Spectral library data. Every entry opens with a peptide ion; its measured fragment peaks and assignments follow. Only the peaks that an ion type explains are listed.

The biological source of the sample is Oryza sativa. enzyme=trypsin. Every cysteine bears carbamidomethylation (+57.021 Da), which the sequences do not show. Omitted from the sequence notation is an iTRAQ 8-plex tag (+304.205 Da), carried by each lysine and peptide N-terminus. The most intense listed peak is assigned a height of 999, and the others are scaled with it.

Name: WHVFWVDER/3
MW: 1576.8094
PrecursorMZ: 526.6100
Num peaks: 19
110.072 569 H immonium
159.092 282 W immonium
175.120 393 y1
209.140 91 int. HV-CO
237.135 61 int. HV
286.157 85 y2-H2O
287.137 112 y2-NH3
304.161 999 y2
305.213 94 intact tag
334.157 155 int. FW
402.162 59 y3-NH3
463.302 125 a1
491.291 325 b1
600.357 488 a2
628.352 280 b2
704.349 115 y5
851.407 311 y6
874.488 57 b4
950.480 101 y7
Confidence in the match: secure